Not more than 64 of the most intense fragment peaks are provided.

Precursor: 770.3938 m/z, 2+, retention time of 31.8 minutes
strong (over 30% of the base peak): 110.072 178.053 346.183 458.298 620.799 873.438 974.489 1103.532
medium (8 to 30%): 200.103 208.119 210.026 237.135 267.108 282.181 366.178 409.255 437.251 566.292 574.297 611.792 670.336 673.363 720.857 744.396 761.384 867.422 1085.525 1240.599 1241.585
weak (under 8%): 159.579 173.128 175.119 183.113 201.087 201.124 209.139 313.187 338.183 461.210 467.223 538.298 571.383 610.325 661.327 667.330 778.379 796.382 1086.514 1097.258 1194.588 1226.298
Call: VTVHETEAVIDNGR
Confidence: almost certain, 99%
Mods: none | Theoretical neutral mass: 1538.7689 Da | Error: +2.7 ppm | Share of listed intensity explained: 77% | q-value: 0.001 | Taxon: Amycolatopsis mediterranei | Observed mass: 1538.773 Da | Cleavage: one end was not made by the enzyme | Order not fixed by the main ion series: N12-G13
Matched peaks: 110.072 = H immonium, 173.128 = a(2), 175.119 = y(1), 183.113 = b(2)-H2O, 201.087 = internal EA, 201.124 = b(2), 209.139 = internal VH-CO, 237.135 = internal VH, 267.108 = internal HE, 282.181 = b(3)-H2O, 338.183 = internal TVH, 346.183 = y(3), 366.178 = internal VHE, 409.255 = a(4), 437.251 = b(4), 461.210 = y(4), 467.223 = internal TVHE, 538.298 = a(5), 566.292 = b(5), 574.297 = y(5), 611.792 = y(11)-H2O++, 620.799 = y(11)++, 661.327 = y(12)-H2O++, 670.336 = y(12)++, 673.363 = y(6), 720.857 = y(13)++, 744.396 = y(7), 761.384 = prec-H2O++, 778.379 = b(7)-H2O, 796.382 = b(7), 867.422 = b(8), 873.438 = y(8), 974.489 = y(9), 1085.525 = y(10)-H2O, 1086.514 = y(10)-NH3, 1103.532 = y(10), 1194.588 = b(11), 1240.599 = y(11)

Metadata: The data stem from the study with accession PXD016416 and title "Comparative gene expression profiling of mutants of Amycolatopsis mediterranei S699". Source species: Amycolatopsis mediterranei S699. Sample conditions: material: cells. The enzyme used for digestion was trypsin. Instrument = Q Exactive.